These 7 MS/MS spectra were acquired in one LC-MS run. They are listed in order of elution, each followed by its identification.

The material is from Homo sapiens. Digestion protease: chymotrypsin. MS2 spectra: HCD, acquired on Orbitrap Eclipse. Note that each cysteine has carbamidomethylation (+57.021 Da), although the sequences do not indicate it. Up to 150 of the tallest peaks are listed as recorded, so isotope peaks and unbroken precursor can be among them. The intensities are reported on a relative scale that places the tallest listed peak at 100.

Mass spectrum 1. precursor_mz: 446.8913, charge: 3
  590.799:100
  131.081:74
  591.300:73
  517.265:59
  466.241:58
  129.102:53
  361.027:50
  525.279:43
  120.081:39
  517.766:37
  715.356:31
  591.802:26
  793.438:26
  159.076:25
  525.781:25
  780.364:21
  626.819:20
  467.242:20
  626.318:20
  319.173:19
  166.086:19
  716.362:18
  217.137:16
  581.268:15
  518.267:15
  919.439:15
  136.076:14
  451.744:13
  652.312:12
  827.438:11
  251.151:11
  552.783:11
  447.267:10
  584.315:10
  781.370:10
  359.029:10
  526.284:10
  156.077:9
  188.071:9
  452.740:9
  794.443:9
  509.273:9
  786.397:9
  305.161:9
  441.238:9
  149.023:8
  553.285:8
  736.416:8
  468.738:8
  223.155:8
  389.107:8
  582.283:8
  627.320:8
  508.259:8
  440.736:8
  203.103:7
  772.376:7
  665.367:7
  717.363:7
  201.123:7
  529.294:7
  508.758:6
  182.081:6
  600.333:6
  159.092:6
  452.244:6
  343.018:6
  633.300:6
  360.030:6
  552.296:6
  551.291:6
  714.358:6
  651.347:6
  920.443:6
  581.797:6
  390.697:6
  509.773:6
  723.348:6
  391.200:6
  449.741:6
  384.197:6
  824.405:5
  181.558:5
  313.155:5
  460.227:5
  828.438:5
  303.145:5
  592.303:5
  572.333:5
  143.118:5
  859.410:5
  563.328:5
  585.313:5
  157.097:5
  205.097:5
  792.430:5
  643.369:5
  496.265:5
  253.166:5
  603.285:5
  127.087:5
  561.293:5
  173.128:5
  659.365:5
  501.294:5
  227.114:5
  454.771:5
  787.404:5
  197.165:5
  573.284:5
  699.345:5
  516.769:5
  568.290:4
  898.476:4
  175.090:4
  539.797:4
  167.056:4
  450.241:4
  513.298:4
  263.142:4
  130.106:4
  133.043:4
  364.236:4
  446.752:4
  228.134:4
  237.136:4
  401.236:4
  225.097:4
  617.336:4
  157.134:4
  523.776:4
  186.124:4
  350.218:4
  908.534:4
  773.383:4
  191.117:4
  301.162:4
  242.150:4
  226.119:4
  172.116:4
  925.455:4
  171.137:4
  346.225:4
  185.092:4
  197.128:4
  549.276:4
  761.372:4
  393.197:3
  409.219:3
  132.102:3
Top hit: SAMIRGAADGSRF - 99%
Bond coverage: 11 of 12; Protein match: 5-hydroxymethyl-dUMP N-hydrolase (DNPH1, O43598); Position in protein: 128-140; Residues the ladder does not order: S11-R12
Marked peaks:
- 120.081: imm(F)
- 131.081: a(2)
- 159.076: b(2)
- 166.086: y(1)
- 301.162: internal-GSR
- 305.161: y(2)-NH3
- 401.236: internal-MIR
- 409.219: y(3)
- 460.227: y(9)-NH3 2+
- 466.241: y(4)
- 467.242: y(4) iso1
- 468.738: y(9) 2+
- 516.769: y(10)-NH3 2+
- 525.279: y(10) 2+
- 525.781: y(10) 2+ iso1
- 526.284: y(10) 2+ iso2
- 581.268: y(5)
- 581.797: y(11)-H2O 2+
- 582.283: y(11)-NH3 2+
- 590.799: y(11) 2+
- 591.300: y(11) 2+ iso1
- 591.802: y(11) 2+ iso2
- 592.303: y(11) 2+ iso3
- 626.318: y(12) 2+
- 626.819: y(12) 2+ iso1
- 627.320: y(12) 2+ iso2
- 652.312: y(6)
- 723.348: y(7)
- 780.364: y(8)
- 781.370: y(8) iso1
- 919.439: y(9)-NH3
- 920.443: y(9)-NH3 iso1

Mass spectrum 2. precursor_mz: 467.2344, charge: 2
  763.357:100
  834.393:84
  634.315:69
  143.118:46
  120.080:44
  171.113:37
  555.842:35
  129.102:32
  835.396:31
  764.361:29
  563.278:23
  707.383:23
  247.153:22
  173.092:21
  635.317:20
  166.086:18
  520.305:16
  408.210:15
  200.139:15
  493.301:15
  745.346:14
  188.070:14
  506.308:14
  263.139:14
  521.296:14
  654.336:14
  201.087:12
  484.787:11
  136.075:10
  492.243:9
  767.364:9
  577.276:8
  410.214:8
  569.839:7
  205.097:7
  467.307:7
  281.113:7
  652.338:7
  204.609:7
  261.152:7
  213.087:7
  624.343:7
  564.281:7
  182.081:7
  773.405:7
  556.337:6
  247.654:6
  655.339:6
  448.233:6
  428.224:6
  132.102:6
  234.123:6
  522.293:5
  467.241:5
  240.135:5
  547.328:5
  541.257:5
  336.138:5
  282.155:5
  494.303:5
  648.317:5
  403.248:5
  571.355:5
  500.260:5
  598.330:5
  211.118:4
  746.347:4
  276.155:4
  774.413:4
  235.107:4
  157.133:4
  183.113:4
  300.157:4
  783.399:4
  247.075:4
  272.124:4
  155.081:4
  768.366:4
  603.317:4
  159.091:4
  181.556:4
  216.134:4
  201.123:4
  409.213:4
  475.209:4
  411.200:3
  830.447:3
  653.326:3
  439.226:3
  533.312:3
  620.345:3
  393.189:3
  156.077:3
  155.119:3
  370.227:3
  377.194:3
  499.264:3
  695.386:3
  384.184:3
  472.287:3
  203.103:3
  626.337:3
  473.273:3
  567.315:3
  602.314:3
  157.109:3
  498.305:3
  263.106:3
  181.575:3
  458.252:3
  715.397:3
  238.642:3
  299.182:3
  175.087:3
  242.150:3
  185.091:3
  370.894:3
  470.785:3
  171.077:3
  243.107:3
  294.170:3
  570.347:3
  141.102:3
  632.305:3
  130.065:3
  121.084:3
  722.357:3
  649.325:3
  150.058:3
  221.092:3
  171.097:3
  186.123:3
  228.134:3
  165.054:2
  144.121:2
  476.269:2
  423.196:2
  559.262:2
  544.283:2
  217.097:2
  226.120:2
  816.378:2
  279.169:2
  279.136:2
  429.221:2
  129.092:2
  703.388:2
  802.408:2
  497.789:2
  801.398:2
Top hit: VAEAARMW - 99%
Bond coverage: 7 of 7; Protein match: Gamma-aminobutyric acid type B receptor subunit 1 (GABBR1, Q9UBS5); Position in protein: 253-260; Residues the ladder does not order: none
Marked peaks:
- 143.118: a(2)
- 144.121: a(2) iso1
- 159.091: imm(W)
- 171.113: b(2)
- 205.097: y(1)
- 272.124: internal-AEA
- 299.182: internal-AAR
- 300.157: b(3)
- 336.138: y(2)
- 428.224: internal-EAAR
- 475.209: y(3)-NH3
- 492.243: y(3)
- 563.278: y(4)
- 564.281: y(4) iso1
- 598.330: b(6)
- 634.315: y(5)
- 635.317: y(5) iso1
- 745.346: y(6)-H2O
- 746.347: y(6)-H2O iso1
- 763.357: y(6)
- 764.361: y(6) iso1
- 816.378: y(7)-H2O
- 834.393: y(7)
- 835.396: y(7) iso1
Likely also present: RHNIMDF (2+), giving y(1) 166.086, y(2) 281.113, b(2) 294.170, b(3) 408.210, b(4) 521.296, b(5) 652.338, b(6) 767.364

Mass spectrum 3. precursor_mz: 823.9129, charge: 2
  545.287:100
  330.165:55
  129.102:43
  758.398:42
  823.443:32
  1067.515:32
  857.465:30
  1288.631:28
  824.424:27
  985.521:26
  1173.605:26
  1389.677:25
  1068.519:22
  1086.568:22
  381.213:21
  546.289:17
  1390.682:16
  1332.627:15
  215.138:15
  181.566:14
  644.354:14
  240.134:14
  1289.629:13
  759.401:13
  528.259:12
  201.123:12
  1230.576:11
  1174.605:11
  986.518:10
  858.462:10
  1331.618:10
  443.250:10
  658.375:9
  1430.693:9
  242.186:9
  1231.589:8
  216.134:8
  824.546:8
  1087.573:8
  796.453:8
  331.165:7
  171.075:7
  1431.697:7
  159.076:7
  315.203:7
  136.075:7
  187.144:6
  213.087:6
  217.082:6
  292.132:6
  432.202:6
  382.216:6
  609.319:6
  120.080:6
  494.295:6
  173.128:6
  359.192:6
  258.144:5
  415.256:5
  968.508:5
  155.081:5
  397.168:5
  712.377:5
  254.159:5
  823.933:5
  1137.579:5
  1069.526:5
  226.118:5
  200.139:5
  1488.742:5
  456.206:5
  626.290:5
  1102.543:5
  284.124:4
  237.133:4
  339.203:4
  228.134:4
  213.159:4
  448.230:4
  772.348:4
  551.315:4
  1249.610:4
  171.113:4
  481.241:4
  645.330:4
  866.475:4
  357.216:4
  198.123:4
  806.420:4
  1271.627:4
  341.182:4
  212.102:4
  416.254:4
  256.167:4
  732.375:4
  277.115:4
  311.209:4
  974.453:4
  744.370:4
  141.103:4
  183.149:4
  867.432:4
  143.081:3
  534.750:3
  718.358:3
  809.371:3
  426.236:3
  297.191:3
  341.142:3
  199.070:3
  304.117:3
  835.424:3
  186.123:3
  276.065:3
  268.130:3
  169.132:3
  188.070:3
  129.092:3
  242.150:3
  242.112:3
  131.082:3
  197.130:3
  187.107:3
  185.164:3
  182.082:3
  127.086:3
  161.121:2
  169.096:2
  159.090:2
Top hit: ASVTDSTQVNVPRCL - 99%
Bond coverage: 12 of 14; Protein match: RCC1-like G exchanging factor-like protein (RCC1L, Q96I51); Position in protein: 316-330; Residues the ladder does not order: A1-S2, C14-L15
Marked peaks:
- 131.082: a(2)
- 159.076: b(2)
- 169.096: internal-SV-H2O
- 169.132: internal-VP-CO
- 173.128: internal-VT-CO
- 187.107: internal-SV
- 197.130: internal-VP
- 199.070: internal-TD-H2O
- 200.139: internal-QV-CO
- 201.123: internal-VT
- 217.082: internal-TD
- 228.134: internal-QV
- 240.134: b(3)-H2O
- 254.159: internal-PR
- 258.144: b(3)
- 292.132: y(2)
- 341.182: b(4)-H2O
- 359.192: b(4)
- 448.230: y(3)
- 456.206: b(5)-H2O
- 528.259: y(4)-NH3
- 545.287: y(4)
- 546.289: y(4) iso1
- 644.354: y(5)
- 758.398: y(6)
- 759.401: y(6) iso1
- 772.348: b(8)-H2O
- 857.465: y(7)
- 858.462: y(7) iso1
- 968.508: y(8)-NH3
- 985.521: y(8)
- 986.518: y(8) iso1
- 1086.568: y(9)
- 1087.573: y(9) iso1
- 1102.543: b(11)
- 1173.605: y(10)
- 1174.605: y(10) iso1
- 1288.631: y(11)
- 1289.629: y(11) iso1
- 1389.677: y(12)
- 1390.682: y(12) iso1
- 1488.742: y(13)

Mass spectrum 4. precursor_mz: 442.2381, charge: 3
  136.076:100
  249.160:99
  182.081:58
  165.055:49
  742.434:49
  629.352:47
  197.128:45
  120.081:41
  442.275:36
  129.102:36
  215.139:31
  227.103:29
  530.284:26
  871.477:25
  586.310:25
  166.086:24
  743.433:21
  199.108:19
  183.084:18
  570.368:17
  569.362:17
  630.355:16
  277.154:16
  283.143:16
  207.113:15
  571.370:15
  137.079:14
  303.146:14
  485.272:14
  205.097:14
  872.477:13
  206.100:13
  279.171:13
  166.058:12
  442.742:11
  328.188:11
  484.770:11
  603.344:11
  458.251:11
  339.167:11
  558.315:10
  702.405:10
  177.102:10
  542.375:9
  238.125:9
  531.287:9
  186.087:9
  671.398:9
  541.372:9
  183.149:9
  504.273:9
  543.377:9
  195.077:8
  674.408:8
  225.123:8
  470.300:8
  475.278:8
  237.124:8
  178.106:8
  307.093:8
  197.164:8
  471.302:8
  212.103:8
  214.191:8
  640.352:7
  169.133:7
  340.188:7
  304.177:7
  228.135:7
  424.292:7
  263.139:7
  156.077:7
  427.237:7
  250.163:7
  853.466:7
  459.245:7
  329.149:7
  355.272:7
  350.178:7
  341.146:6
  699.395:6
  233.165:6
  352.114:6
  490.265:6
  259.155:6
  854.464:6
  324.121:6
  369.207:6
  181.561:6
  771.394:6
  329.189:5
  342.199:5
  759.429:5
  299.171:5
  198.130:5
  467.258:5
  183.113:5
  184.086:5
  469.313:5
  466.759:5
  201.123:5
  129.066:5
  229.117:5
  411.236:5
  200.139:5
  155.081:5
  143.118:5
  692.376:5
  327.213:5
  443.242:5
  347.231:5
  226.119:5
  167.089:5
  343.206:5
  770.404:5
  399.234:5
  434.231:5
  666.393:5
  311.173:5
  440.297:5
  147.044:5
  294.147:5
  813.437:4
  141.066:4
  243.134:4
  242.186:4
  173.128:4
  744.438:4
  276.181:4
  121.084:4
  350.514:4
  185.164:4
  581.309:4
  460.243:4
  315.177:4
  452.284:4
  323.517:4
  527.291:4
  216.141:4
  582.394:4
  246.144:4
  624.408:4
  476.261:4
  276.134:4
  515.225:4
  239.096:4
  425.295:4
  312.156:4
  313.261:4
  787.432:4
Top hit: ELNPEIVARHF - 99%
Bond coverage: 9 of 10; Protein match: Large ribosomal subunit protein bL9m (MRPL9, Q9BYD2); Position in protein: 183-193; Residues the ladder does not order: E1-L2
Marked peaks:
- 120.081: imm(F)
- 121.084: imm(F) iso1
- 166.086: y(1)
- 167.089: y(1) iso1
- 215.139: a(2)
- 216.141: a(2) iso1
- 225.123: b(2)-H2O
- 243.134: b(2)
- 303.146: y(2)
- 315.177: y(5) 2+
- 323.517: y(8) 3+
- 327.213: internal-VAR
- 339.167: b(3)-H2O
- 340.188: internal-PEI
- 341.146: internal-NPE
- 342.199: internal-EIV
- 427.237: y(7)-H2O 2+
- 440.297: internal-IVAR
- 459.245: y(3)
- 476.261: y(8)-NH3 2+
- 484.770: y(8) 2+
- 530.284: y(4)
- 531.287: y(4) iso1
- 629.352: y(5)
- 630.355: y(5) iso1
- 666.393: internal-PEIVAR
- 742.434: y(6)
- 743.433: y(6) iso1
- 744.438: y(6) iso2
- 853.466: y(7)-H2O
- 854.464: y(7)-H2O iso1
- 871.477: y(7)
- 872.477: y(7) iso1

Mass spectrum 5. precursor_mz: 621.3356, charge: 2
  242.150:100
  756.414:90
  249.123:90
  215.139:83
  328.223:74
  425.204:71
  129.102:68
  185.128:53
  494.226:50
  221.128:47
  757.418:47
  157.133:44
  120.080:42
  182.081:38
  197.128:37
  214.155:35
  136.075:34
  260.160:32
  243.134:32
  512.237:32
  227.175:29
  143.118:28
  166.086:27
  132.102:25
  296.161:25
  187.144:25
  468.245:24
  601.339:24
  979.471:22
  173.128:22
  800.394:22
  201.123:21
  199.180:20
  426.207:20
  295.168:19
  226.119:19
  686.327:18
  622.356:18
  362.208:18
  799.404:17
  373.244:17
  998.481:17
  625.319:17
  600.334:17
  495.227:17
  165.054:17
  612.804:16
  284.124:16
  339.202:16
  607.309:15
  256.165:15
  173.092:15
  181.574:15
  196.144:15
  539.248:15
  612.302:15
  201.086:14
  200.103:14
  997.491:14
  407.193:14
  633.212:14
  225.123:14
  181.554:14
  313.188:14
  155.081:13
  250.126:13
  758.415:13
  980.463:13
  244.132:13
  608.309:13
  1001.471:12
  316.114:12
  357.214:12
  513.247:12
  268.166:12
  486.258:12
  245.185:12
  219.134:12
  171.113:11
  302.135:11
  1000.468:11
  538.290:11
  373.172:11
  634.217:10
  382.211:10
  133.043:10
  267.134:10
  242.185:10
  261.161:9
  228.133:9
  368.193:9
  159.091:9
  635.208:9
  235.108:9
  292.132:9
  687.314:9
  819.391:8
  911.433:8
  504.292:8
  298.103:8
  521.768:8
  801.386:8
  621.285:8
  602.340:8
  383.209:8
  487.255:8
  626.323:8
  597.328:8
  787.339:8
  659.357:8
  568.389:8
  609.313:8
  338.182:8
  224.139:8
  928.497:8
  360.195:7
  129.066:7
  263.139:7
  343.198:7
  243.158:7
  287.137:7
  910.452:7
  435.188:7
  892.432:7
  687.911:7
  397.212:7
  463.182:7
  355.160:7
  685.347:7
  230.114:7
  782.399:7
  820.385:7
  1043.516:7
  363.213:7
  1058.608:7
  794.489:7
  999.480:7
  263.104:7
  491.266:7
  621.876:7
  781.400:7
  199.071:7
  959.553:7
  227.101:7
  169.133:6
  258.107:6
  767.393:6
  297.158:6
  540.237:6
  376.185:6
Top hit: ALATEPPTESLL - 99%
Bond coverage: 9 of 11; Residues the ladder does not order: A1-L2, P7-T8
Marked peaks:
- 132.102: y(1)
- 157.133: a(2)
- 185.128: b(2)
- 227.175: y(2)-H2O
- 245.185: y(2)
- 256.165: b(3)
- 339.202: b(4)-H2O
- 357.214: b(4)
- 468.245: b(5)-H2O
- 486.258: b(5)
- 659.357: y(6)
- 756.414: y(7)
- 757.418: y(7) iso1
- 758.415: y(7) iso2
- 781.400: b(8)
- 892.432: b(9)-H2O
- 910.452: b(9)
- 979.471: b(10)-H2O
- 997.491: b(10)

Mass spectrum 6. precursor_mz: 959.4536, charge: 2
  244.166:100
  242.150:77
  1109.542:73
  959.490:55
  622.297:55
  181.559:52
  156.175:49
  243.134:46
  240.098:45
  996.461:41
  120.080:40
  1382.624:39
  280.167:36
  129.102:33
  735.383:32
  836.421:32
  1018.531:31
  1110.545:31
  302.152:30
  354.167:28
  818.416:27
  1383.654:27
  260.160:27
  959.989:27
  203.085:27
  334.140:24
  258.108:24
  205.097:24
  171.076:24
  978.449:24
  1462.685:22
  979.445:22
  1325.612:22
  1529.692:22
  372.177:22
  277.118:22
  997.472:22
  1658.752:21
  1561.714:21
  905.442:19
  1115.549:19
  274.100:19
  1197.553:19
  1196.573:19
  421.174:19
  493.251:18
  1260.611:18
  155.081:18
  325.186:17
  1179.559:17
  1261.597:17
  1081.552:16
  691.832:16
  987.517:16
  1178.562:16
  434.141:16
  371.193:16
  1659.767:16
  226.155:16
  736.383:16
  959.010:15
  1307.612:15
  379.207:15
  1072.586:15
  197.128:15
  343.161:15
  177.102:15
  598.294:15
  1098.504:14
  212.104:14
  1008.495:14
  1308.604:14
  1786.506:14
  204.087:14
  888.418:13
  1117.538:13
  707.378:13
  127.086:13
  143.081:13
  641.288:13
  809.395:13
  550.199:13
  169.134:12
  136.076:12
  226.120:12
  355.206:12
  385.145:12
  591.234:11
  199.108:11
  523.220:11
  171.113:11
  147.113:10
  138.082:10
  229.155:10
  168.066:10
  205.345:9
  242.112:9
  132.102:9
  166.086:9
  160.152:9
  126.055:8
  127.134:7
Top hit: LQHNELTCISEGFEQL - 99%
Bond coverage: 14 of 15; Protein match: Leucine-rich repeat-containing protein 40 (LRRC40, Q9H9A6); Position in protein: 158-173; Residues the ladder does not order: L1-Q2
Marked peaks:
- 120.080: imm(F)
- 132.102: y(1)
- 242.150: b(2)
- 243.134: y(2)-NH3
- 260.160: y(2)
- 334.140: internal-EGF
- 371.193: y(3)-H2O
- 372.177: y(3)-NH3
- 379.207: b(3)
- 421.174: internal-SEGF
- 493.251: b(4)
- 622.297: b(5)
- 691.832: b(12) 2+
- 707.378: a(6)
- 735.383: b(6)
- 736.383: b(6) iso1
- 818.416: b(7)-H2O
- 836.421: b(7)
- 905.442: y(8)-NH3
- 978.449: b(8)-H2O
- 979.445: b(8)-H2O iso1
- 996.461: b(8)
- 997.472: b(8) iso1
- 1081.552: a(9)
- 1109.542: b(9)
- 1110.545: b(9) iso1
- 1178.562: b(10)-H2O
- 1179.559: b(10)-NH3
- 1196.573: b(10)
- 1307.612: b(11)-H2O
- 1308.604: b(11)-H2O iso1
- 1325.612: b(11)
- 1382.624: b(12)
- 1529.692: b(13)
- 1658.752: b(14)
- 1659.767: b(14) iso1

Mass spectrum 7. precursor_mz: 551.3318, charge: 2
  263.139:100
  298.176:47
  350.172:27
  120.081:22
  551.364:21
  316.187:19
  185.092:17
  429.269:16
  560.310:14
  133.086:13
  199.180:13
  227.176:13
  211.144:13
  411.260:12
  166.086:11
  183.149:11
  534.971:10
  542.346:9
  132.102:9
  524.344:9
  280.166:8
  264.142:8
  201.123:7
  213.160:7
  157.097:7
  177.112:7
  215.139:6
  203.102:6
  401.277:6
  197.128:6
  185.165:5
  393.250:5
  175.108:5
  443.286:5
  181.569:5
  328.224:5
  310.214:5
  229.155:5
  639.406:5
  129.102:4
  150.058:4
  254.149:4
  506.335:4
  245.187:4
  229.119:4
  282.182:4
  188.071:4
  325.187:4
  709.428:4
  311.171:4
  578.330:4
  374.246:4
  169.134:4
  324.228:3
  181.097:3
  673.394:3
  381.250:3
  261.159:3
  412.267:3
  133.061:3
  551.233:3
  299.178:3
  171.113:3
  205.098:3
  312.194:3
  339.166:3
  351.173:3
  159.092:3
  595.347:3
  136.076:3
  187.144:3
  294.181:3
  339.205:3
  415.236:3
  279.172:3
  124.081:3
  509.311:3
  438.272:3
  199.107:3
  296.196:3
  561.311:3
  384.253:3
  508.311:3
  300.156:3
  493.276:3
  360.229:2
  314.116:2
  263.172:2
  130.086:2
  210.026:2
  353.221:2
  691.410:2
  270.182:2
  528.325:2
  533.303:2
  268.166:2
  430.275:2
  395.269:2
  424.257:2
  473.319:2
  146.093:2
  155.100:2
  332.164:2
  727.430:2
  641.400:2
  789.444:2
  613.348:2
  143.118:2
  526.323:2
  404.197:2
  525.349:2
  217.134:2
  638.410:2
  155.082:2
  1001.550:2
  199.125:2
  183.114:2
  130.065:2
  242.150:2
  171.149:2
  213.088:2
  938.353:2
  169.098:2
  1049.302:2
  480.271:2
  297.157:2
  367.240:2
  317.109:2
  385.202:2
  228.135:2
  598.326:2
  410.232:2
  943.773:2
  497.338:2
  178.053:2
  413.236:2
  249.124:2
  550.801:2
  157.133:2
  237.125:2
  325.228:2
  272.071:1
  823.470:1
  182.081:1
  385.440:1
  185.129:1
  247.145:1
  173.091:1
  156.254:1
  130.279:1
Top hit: TTLLLPISPF - 99%
Bond coverage: 8 of 9; Protein match: NADH-ubiquinone oxidoreductase chain 2 (MT-ND2, P03891); Position in protein: 333-342; Residues the ladder does not order: none
Marked peaks:
- 120.081: imm(F)
- 166.086: y(1)
- 175.108: a(2)
- 183.114: internal-IS-H2O
- 183.149: internal-LP-CO
- 185.092: b(2)-H2O
- 187.144: internal-TL-CO
- 197.128: internal-TL-H2O
- 199.180: internal-LL-CO
- 201.123: internal-IS
- 203.102: b(2)
- 211.144: internal-LP
- 215.139: internal-TL
- 227.176: internal-LL
- 263.139: y(2)
- 264.142: y(2) iso1
- 298.176: b(3)-H2O
- 299.178: b(3)-H2O iso1
- 310.214: internal-TLL-H2O
- 316.187: b(3)
- 324.228: internal-LLP
- 325.228: internal-LLP iso1
- 328.224: internal-TLL
- 332.164: y(3)-H2O
- 350.172: y(3)
- 351.173: y(3) iso1
- 401.277: a(4)
- 411.260: b(4)-H2O
- 412.267: b(4)-H2O iso1
- 429.269: b(4)
- 430.275: b(4) iso1
- 524.344: b(5)-H2O
- 525.349: b(5)-H2O iso1
- 542.346: b(5)
- 560.310: y(5)
- 561.311: y(5) iso1
- 639.406: b(6)
- 673.394: y(6)